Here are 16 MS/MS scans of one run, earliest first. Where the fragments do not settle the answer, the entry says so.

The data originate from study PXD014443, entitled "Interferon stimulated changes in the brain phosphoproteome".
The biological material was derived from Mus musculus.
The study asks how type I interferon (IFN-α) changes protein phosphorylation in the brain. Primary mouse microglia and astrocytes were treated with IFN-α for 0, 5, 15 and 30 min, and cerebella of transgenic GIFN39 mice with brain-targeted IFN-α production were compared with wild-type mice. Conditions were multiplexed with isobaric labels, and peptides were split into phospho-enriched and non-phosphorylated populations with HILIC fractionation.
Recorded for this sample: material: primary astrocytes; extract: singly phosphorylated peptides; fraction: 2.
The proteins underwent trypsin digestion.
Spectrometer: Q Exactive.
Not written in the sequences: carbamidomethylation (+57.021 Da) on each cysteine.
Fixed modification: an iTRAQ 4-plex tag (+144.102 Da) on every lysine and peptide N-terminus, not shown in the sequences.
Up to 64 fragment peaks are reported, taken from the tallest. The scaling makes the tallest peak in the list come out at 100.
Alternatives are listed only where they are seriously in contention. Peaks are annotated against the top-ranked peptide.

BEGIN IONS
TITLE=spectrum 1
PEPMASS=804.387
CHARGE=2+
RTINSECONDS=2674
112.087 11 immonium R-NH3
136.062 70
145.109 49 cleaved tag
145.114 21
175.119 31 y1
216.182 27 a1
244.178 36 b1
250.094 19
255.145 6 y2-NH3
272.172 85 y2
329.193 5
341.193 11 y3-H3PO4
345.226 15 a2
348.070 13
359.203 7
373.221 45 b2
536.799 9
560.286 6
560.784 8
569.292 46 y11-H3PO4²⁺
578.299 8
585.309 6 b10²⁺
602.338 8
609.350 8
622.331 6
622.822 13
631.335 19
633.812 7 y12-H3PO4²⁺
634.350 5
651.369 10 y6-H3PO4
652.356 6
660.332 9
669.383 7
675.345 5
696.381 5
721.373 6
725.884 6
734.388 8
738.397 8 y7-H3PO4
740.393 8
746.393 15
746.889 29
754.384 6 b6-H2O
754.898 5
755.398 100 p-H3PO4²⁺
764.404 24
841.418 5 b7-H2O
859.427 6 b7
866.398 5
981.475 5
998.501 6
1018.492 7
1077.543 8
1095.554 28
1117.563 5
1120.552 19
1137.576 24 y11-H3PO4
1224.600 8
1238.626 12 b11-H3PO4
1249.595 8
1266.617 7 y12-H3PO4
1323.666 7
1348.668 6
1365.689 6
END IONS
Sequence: VEPSSQSPGRS[Phospho]PR
Match confidence: 75%
Could also be: VEPSSQS[Phospho]PGRSPR (confidence 25%)
The peaks do not settle the modification site.
Neutral mass: 1606.759 Da

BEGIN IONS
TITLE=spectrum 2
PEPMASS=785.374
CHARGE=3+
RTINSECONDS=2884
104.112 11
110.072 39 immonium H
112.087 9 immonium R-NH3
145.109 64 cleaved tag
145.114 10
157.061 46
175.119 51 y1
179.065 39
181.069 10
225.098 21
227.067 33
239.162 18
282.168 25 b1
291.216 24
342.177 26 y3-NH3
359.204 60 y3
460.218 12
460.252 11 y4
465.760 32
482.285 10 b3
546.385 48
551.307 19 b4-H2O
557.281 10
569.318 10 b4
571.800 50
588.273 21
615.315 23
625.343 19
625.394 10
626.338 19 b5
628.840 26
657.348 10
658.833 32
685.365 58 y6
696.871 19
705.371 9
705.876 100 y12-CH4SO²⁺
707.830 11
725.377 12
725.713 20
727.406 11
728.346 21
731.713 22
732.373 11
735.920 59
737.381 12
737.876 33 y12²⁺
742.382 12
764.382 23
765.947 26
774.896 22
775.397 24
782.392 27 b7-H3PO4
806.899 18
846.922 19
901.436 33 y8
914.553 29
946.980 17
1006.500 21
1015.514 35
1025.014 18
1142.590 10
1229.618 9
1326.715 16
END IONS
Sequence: HSLSGSS[Phospho]PGM[Oxidation]KDTPQTPSR
Match confidence: 50%
Could also be: HSLSGS[Phospho]SPGM[Oxidation]KDTPQTPSR (confidence 45%)
The peaks do not settle the modification site.
Neutral mass: 2353.100 Da

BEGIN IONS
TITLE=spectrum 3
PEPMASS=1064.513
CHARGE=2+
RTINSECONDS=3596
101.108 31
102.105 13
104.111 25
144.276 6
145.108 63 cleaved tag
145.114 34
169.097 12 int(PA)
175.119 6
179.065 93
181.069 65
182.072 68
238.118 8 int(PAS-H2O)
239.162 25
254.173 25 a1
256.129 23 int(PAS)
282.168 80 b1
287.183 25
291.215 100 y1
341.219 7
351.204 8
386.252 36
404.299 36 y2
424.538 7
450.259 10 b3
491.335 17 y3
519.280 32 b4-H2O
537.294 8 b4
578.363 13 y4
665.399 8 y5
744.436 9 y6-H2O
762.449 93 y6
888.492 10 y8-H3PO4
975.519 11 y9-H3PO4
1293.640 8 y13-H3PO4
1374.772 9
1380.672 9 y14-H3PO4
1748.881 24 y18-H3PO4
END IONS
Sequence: HPASLSSSGSSGS[Phospho]PSSSIK
Match confidence: 95%
Elemental formula: C79[13C]6H143N24[15N]2O35P
Neutral mass: 2127.011 Da

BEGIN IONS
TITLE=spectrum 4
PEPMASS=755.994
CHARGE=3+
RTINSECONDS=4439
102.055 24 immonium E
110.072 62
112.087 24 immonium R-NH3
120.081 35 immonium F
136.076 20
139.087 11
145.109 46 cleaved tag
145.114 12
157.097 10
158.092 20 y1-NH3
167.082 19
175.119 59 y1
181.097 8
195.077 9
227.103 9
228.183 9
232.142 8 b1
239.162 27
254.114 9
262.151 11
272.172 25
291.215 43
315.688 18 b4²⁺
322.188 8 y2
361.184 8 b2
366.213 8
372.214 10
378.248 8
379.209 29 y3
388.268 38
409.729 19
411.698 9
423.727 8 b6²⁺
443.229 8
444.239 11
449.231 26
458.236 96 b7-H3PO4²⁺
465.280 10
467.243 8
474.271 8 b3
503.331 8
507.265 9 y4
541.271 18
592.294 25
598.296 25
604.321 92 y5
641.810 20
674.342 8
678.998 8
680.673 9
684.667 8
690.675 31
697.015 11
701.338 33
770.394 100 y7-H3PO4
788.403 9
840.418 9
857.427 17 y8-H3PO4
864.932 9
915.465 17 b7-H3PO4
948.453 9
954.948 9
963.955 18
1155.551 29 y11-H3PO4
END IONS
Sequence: SEIRESS[Phospho]PSNSPS[Phospho]PQGFR
Match confidence: 75%
Could also be: SEIRESS[Phospho]PSNS[Phospho]PSPQGFR (confidence 20%)
The peaks do not settle the modification site.
Neutral mass: 2264.960 Da

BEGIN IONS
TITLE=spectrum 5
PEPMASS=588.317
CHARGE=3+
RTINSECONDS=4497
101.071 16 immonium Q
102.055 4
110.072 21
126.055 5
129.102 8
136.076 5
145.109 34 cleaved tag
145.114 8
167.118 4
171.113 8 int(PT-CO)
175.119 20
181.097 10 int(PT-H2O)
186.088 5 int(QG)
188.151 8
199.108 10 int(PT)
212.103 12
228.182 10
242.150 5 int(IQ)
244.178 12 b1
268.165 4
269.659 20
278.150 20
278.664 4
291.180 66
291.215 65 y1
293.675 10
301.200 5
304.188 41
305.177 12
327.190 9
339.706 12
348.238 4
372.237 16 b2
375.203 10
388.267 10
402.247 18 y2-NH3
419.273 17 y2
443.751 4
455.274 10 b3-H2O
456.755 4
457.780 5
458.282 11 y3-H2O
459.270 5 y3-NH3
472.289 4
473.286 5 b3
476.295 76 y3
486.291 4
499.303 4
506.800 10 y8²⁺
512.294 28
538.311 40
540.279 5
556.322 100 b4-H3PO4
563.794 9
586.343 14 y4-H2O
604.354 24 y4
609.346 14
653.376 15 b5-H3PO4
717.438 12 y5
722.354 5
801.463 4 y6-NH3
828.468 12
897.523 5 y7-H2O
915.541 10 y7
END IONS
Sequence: VQTT[Phospho]PPPTIQGQK
Match confidence: 95%
Elemental formula: C69[13C]6H128N19[15N]2O25P
Neutral mass: 1761.929 Da

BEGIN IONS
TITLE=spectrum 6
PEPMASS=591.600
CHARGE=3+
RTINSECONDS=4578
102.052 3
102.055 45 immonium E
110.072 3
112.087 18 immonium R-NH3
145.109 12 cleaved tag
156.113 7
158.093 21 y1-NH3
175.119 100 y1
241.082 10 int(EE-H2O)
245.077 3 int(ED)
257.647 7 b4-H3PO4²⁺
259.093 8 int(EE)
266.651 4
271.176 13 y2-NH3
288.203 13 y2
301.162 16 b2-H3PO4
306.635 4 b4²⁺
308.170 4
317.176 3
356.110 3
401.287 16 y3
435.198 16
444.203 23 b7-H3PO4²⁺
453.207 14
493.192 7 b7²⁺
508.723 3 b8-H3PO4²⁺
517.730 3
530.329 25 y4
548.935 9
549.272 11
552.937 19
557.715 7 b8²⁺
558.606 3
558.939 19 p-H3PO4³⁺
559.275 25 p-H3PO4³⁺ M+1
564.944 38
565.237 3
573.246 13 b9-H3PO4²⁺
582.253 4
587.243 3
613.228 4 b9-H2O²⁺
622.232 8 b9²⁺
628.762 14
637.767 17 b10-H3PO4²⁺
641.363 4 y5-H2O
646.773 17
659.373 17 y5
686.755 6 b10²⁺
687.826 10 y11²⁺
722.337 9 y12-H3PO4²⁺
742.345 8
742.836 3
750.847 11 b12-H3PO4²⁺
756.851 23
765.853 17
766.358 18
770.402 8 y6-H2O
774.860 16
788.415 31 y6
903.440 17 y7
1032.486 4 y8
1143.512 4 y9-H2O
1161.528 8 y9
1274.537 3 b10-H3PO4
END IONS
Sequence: SS[Phospho]GREEDEEELLR
Match confidence: 90%
Could also be: S[Phospho]SGREEDEEELLR (confidence 10%)
The peaks do not settle the modification site.
Elemental formula: C65[13C]3H114N20[15N]O32P
Neutral mass: 1771.778 Da

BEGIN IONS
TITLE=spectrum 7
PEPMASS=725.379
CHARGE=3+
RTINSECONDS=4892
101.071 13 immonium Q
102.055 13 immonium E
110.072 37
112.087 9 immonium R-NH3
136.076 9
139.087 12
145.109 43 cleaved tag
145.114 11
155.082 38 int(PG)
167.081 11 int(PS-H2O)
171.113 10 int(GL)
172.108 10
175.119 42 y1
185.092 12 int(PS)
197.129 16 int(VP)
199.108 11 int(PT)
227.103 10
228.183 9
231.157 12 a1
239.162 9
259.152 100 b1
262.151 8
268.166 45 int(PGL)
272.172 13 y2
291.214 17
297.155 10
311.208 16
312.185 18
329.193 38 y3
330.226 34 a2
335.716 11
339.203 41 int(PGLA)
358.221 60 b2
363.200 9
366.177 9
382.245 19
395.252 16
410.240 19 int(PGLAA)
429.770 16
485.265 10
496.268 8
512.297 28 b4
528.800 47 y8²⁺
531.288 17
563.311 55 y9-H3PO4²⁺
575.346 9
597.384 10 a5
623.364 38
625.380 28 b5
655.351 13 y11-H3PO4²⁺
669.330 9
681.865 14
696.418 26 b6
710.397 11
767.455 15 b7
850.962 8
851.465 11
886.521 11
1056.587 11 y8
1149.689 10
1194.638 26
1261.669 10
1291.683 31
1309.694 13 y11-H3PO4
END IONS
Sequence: NVPGLAAPSS[Phospho]PTQKEGPR
Match confidence: 90%
Could also be: NVPGLAAPS[Phospho]SPTQKEGPR (confidence 5%)
The peaks do not settle the modification site.
Elemental formula: C85[13C]6H153N26[15N]2O31P
Neutral mass: 2173.115 Da

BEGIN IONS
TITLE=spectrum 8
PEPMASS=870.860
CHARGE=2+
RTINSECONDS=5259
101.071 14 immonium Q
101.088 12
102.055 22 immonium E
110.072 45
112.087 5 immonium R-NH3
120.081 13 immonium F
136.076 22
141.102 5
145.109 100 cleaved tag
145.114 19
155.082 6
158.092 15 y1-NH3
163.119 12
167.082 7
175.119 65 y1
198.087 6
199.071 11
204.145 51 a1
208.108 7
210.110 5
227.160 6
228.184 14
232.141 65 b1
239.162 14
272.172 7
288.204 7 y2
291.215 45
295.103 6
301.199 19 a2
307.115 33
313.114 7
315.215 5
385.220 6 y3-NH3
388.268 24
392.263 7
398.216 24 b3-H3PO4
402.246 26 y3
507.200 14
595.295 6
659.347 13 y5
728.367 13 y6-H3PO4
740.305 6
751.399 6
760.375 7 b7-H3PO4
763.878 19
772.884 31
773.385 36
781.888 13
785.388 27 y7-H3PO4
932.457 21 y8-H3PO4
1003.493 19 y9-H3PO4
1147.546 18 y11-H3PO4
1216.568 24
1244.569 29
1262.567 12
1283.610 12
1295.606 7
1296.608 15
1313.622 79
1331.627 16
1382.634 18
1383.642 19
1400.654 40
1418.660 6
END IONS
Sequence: SPS[Phospho]GSAFGS[Phospho]QENLR
Match confidence: 75%
Could also be: S[Phospho]PSGSAFGS[Phospho]QENLR (confidence 25%)
The peaks do not settle the modification site.
Neutral mass: 1739.705 Da

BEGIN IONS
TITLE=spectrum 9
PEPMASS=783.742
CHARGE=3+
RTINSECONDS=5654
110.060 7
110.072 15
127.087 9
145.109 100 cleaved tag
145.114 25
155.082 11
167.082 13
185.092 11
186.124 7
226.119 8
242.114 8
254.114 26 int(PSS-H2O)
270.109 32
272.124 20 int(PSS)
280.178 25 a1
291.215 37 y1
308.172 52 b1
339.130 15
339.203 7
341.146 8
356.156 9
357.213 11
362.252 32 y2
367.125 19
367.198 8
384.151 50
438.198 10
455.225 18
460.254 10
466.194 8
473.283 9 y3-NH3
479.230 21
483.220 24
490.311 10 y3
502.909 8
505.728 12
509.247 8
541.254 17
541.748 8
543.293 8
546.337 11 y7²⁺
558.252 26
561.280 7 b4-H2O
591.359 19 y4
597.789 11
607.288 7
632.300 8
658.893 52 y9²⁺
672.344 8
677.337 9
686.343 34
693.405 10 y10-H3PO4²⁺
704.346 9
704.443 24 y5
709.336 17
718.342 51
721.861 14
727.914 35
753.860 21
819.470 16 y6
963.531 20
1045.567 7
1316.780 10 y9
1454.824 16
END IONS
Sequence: YPSSISSS[Phospho]PQKDLTQAK
Match confidence: 70%
Could also be: YPSS[Phospho]ISSSPQKDLTQAK (confidence 10%); YPS[Phospho]SISSSPQKDLTQAK (confidence 10%)
The peaks do not settle the modification site.
Neutral mass: 2348.204 Da

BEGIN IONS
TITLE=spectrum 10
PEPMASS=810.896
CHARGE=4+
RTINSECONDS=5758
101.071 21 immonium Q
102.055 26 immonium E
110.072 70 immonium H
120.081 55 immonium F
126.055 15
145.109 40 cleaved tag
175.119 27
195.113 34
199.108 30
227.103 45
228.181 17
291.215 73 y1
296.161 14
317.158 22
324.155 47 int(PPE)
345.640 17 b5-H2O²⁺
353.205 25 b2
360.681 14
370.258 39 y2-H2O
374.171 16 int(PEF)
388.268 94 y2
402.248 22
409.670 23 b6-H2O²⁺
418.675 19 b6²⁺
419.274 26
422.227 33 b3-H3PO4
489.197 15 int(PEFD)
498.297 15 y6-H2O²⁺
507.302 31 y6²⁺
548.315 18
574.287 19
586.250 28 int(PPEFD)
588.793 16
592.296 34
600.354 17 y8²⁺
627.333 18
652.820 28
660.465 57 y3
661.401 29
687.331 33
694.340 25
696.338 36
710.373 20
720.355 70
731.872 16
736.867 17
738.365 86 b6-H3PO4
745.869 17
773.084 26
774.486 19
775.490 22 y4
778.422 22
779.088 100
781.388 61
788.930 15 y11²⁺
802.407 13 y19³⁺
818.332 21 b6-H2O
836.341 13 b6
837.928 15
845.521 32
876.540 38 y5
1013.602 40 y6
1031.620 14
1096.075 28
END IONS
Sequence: AHS[Phospho]STQPPEFDSGVETFSVHTDKPK
Match confidence: 60%
Could also be: AHSS[Phospho]TQPPEFDSGVETFSVHTDKPK (confidence 25%); something unlisted (confidence 15%)
The peaks do not settle the modification site.
Neutral mass: 3239.555 Da

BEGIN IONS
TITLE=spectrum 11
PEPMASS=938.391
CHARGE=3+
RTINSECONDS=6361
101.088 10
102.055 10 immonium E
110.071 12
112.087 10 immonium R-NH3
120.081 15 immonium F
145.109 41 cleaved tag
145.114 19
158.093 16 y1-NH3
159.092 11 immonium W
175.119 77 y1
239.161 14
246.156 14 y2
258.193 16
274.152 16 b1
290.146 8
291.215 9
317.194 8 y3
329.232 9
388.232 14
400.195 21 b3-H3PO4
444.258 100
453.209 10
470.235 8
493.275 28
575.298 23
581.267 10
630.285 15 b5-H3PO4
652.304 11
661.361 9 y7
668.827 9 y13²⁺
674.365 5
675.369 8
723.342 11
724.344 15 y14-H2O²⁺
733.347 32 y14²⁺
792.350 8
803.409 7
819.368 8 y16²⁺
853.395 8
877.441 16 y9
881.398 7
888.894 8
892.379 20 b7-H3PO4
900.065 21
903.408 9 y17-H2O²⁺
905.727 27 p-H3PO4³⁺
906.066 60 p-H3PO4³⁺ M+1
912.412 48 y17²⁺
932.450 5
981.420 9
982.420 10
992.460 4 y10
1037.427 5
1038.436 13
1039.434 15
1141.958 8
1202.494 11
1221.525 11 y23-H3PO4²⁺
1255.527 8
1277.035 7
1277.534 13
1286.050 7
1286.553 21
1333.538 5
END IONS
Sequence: EGS[Phospho]TEFDWGDETSRDSEASSVAAR
Match confidence: 65%
Could also be: EGST[Phospho]EFDWGDETSRDSEASSVAAR (confidence 35%)
The peaks do not settle the modification site.
Neutral mass: 2812.151 Da

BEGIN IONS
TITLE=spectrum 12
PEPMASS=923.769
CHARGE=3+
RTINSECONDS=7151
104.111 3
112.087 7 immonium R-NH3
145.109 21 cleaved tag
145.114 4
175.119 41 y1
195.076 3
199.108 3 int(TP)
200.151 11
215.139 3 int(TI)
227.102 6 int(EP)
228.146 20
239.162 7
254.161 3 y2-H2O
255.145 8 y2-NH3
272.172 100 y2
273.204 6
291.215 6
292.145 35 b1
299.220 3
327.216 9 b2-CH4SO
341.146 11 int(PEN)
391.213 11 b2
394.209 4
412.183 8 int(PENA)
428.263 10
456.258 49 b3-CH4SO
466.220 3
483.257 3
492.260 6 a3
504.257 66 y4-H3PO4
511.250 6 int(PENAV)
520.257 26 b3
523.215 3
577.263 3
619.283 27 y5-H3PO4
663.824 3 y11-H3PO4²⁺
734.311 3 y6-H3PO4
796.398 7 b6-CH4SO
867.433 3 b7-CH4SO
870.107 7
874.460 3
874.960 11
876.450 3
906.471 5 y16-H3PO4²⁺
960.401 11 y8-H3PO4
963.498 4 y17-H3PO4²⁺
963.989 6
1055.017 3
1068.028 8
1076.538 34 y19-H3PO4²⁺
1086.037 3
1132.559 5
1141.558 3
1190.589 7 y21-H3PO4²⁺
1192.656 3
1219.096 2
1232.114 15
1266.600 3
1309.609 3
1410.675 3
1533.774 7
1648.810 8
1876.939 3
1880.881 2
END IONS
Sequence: M[Oxidation]VEPENAVTITPLRPEDDYS[Phospho]PR
Match confidence: 99%
Elemental formula: C113[13C]3H186N30[15N]O43PS
Neutral mass: 2768.285 Da

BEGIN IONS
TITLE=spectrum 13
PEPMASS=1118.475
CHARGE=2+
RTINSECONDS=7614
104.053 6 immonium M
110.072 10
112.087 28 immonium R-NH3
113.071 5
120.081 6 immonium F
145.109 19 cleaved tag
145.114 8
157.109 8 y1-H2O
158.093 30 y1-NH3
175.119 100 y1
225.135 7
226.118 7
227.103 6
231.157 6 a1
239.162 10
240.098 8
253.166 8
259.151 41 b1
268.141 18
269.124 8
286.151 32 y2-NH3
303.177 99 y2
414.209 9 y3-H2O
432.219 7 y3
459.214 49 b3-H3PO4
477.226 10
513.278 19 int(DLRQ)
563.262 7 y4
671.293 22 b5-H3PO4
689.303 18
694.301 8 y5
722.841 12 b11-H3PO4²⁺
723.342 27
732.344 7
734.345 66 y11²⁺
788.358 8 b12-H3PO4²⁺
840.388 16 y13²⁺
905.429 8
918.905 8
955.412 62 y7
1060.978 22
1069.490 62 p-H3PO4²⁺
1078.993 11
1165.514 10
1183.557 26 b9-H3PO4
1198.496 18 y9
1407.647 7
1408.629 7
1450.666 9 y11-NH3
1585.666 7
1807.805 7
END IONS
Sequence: NMS[Phospho]PDLRQDFNMMEQR
Match confidence: 99%
Elemental formula: C85[13C]3H143N27[15N]O32PS3
Neutral mass: 2234.935 Da

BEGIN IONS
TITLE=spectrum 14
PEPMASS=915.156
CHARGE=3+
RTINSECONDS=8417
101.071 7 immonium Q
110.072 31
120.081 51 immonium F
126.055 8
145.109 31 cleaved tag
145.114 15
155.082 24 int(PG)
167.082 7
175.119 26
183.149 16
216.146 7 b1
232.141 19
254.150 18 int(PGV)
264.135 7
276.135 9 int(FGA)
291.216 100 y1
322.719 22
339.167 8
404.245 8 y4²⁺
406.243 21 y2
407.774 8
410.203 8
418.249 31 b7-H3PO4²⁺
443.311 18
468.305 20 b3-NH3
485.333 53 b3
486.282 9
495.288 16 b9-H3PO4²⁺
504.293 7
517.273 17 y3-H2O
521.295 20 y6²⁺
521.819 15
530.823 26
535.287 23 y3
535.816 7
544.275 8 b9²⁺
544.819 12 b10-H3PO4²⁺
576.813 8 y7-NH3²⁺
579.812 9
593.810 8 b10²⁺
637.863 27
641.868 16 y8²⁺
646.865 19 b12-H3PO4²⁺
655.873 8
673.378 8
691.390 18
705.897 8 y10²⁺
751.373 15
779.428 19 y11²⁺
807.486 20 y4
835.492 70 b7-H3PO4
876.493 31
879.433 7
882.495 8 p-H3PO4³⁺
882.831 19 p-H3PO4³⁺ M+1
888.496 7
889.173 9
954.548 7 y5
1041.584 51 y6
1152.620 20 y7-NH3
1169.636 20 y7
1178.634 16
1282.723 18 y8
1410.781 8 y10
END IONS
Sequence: ALRPPSS[Phospho]PGVFGALQSFKEDK
Match confidence: 90%
Could also be: ALRPPS[Phospho]SPGVFGALQSFKEDK (confidence 10%)
The peaks do not settle the modification site.
Elemental formula: C113[13C]9H196N30[15N]3O36P
Neutral mass: 2742.446 Da

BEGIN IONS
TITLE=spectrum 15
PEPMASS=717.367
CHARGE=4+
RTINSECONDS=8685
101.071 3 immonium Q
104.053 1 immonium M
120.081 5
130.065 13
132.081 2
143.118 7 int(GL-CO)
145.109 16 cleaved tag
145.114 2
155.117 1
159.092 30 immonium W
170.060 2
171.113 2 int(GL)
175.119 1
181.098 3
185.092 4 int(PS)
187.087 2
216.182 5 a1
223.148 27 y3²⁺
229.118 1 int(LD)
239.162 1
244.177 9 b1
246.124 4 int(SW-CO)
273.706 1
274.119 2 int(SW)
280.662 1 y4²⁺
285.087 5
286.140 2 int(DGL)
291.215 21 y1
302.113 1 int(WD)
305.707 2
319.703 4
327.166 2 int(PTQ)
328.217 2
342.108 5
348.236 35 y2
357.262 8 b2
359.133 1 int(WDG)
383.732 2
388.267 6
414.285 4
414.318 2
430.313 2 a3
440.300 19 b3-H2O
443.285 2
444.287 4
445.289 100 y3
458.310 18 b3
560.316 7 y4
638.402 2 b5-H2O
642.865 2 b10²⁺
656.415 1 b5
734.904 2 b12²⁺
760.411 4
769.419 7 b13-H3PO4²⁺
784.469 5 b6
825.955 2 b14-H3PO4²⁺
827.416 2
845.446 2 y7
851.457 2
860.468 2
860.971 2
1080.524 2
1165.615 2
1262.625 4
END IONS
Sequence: VLTPTQVMNRPSS[Phospho]ISWDGLDPGK
Match confidence: 80%
Could also be: VLTPTQVMNRPS[Phospho]SISWDGLDPGK (confidence 15%)
The peaks do not settle the modification site.
Neutral mass: 2865.439 Da

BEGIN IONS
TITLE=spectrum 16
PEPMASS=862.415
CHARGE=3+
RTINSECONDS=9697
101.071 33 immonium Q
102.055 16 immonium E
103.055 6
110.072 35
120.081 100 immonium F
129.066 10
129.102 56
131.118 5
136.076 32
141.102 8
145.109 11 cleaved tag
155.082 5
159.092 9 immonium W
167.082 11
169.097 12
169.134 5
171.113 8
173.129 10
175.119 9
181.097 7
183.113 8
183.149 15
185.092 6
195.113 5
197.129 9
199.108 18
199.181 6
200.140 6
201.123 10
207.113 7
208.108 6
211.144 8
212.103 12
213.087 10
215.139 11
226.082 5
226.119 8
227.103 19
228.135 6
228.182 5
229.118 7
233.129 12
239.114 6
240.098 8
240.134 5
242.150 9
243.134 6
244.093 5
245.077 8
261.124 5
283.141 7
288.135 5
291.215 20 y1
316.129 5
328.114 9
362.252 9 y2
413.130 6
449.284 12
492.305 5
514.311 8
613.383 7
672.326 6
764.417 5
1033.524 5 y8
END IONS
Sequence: QS[Phospho]SFEIPDDVPLPAGWEMAK
Match confidence: 30%
Could also be: QSS[Phospho]FEIPDDVPLPAGWEMAK (confidence 30%); something unlisted (confidence 40%)
The peaks do not settle the modification site.
Neutral mass: 2584.223 Da